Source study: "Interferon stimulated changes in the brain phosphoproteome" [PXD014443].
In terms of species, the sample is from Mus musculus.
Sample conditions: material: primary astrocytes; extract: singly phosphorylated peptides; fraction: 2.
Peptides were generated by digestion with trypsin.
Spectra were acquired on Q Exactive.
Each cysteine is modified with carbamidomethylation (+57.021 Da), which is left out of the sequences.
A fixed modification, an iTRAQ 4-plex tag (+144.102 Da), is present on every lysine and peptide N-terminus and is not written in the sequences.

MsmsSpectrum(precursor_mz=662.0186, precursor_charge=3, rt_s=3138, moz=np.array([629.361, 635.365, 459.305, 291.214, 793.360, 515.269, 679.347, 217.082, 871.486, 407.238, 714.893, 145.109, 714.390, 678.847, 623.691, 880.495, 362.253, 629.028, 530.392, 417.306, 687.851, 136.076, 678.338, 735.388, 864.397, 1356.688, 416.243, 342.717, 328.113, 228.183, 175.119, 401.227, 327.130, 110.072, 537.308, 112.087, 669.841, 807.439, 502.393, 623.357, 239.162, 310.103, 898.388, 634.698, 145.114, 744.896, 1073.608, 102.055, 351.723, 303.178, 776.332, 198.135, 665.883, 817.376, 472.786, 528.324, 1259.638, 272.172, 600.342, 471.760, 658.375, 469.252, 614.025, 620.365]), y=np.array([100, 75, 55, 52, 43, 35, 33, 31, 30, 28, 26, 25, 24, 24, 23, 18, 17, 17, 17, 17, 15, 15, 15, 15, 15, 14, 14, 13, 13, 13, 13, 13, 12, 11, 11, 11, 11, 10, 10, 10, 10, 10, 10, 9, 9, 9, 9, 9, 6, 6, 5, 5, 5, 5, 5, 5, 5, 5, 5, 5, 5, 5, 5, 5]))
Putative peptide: KLPTSEEERS(+79.97)PAK [0.99]
Mass error: -3.2 ppm
Backbone bonds with an ion: 7 of 12
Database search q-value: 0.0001
Neutral mass: 1983.034 Da
Order not fixed by the main ion series: P3-E6, E8-S10
Interpreted peaks: immonium E (102.055) | immonium R-NH3 (112.087) | whole tag (145.109) | y1 (291.214) | y5-H3PO4^2 (342.717) | y2 (362.253) | y6-H3PO4^2 (407.238) | b1 (417.306) | y3 (459.305) | y7-H3PO4^2 (471.760) | b6^2 (472.786) | a2 (502.393) | y4-H3PO4 (528.324) | b2 (530.392) | b7^2 (537.308) | precursor-H3PO4^3 (629.361) | y11-H3PO4^2 (678.847) | y11-H3PO4^2 iso1 (679.347) | b10-H3PO4^2 (714.390) | b10-H3PO4^2 iso1 (714.893) | y12-H3PO4^2 (735.388) | b7 (1073.608) | y10-H3PO4 (1259.638) | y11-H3PO4 (1356.688)